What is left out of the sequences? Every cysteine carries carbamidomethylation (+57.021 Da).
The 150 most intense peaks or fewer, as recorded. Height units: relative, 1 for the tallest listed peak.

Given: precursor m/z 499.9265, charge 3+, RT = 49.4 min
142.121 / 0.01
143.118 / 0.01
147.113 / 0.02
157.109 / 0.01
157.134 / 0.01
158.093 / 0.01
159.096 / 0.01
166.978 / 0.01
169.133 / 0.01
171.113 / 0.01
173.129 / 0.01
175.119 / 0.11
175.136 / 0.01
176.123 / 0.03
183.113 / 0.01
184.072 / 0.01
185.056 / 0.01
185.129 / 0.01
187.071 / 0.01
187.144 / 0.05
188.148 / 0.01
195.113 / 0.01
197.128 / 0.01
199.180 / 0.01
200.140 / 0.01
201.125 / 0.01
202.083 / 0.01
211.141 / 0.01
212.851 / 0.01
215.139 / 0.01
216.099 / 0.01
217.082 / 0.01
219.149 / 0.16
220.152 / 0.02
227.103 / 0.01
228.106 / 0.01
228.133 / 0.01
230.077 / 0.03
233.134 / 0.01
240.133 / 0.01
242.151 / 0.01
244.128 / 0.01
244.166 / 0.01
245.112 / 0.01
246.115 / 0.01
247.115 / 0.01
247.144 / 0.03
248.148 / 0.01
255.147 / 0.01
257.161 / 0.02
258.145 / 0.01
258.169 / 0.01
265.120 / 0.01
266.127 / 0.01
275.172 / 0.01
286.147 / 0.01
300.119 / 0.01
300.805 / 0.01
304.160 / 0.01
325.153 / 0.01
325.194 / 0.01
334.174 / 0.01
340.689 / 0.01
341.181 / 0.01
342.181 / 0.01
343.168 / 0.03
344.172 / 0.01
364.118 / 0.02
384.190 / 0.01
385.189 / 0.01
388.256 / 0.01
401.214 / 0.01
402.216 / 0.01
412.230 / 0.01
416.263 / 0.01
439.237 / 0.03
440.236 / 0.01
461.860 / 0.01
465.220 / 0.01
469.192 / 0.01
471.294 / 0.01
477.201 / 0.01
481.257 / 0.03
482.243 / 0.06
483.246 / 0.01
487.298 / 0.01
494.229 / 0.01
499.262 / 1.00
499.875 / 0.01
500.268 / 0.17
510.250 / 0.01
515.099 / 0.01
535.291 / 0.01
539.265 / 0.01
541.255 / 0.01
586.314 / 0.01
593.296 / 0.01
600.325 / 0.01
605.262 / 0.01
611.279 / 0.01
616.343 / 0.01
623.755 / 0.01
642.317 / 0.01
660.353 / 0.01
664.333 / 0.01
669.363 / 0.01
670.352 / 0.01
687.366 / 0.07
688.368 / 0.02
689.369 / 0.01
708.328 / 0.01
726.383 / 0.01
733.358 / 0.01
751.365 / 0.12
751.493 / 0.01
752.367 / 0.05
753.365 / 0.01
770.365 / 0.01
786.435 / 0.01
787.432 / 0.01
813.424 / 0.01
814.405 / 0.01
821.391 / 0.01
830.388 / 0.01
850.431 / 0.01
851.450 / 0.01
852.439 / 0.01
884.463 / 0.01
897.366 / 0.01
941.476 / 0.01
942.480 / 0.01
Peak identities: 147.113 is y1, 187.144 is a2, 188.148 is a2 13C, 197.128 is b2-H2O, 215.139 is b2, 257.161 is y2-H2O, 258.145 is y2-NH3, 275.172 is y2, 412.230 is y3, 642.317 is y13++, 669.363 is y6, 726.383 is y7, 813.424 is y8, 884.463 is y9, 941.476 is y10, 942.480 is y10 13C
ID: TIDNLGASGGSLHQK
Probability: 90%
Close rivals: none
Precursor mass error: -0.4 ppm
Matched intensity: 7%
Backbone bonds with an ion: 9 of 14
Residues whose order the peaks leave open: T1-I2, D3-L5, G10-L12

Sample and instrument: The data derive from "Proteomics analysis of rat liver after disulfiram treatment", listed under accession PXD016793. The sample was taken from Rattus norvegicus. Recorded for this sample: strain: Sprague-Dawley; material: liver; treatment: none (standard diet alone); dose: 0 mg/kg body weight; medium: standard diet; time: 12 weeks. The enzyme used for digestion was trypsin. Run on Q Exactive, fragmented with HCD.